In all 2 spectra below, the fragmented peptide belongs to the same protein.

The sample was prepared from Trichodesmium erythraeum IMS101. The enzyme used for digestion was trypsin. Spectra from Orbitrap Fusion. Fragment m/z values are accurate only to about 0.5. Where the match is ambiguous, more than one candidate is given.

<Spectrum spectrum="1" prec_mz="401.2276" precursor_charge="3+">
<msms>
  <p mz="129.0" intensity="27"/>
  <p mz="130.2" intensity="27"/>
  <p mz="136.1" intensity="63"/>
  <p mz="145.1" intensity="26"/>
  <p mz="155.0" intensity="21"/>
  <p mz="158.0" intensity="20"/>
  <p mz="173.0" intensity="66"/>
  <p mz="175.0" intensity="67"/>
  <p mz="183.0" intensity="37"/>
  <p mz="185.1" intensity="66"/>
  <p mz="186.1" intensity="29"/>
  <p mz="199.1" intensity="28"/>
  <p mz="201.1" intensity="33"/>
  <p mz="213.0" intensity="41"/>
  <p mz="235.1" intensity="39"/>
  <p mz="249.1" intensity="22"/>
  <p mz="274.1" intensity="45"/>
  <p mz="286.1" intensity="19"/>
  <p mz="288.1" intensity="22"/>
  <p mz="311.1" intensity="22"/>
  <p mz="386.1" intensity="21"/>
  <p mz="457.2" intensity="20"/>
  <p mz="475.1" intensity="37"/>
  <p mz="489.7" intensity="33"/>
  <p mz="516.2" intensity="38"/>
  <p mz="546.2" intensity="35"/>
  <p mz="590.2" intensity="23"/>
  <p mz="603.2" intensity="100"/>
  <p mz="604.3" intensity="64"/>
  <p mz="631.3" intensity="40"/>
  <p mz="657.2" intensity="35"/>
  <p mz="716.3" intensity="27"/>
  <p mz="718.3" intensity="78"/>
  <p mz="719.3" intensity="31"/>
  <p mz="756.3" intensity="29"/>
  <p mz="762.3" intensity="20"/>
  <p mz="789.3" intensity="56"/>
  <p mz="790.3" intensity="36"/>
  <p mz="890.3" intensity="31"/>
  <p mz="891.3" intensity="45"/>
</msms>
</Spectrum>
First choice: LVVTADGGWRK
Estimated confidence: almost certain
Ions assigned: 129.0 (y1-H2O), 185.1 (a2), 213.0 (b2), 286.1 (y2-NH3), 386.1 (y7-H2O++), 546.2 (y4), 603.2 (y5), 718.3 (y6), 719.3 (y6 isotope), 789.3 (y7), 790.3 (y7 isotope), 890.3 (y8)

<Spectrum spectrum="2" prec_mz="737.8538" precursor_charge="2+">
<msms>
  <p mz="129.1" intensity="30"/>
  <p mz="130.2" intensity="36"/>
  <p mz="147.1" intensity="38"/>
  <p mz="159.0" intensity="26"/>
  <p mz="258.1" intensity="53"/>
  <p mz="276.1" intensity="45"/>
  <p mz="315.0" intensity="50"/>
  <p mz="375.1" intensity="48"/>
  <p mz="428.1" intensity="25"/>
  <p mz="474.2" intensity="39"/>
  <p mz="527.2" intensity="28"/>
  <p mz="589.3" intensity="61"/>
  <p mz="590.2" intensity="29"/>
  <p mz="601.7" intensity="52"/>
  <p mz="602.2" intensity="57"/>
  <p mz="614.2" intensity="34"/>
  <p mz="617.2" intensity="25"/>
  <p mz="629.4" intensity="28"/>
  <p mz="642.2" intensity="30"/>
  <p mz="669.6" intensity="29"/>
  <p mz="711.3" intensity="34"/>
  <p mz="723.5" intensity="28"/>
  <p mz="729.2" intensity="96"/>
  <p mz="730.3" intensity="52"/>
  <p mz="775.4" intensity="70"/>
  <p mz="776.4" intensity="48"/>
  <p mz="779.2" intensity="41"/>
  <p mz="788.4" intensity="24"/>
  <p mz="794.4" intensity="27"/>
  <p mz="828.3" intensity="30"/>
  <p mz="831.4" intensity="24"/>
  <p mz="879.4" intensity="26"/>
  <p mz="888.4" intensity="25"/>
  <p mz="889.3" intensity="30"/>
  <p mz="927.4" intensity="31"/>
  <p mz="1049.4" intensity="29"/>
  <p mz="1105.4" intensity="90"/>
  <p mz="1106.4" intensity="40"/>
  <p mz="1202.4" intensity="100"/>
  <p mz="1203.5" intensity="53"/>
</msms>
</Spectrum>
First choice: ASNPGC[+57.0215]LWDVVEK
Estimated confidence: almost certain
Ions assigned: 147.1 (y1), 276.1 (y2), 375.1 (y3), 474.2 (y4), 589.3 (y5), 590.2 (y5 isotope), 601.7 (y10++), 729.2 (prec-H2O++), 775.4 (y6), 888.4 (y7), 1105.4 (y9), 1106.4 (y9 isotope), 1202.4 (y10), 1203.5 (y10 isotope)

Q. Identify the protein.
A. Acetyl-coenzyme A synthetase (acsA, Q112I3).

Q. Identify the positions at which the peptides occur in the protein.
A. LVVTADGGWRK (189-199), ASNPGCLWDVVEK (342-354).

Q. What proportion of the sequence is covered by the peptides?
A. covered=24; length=655 residues; coverage=4%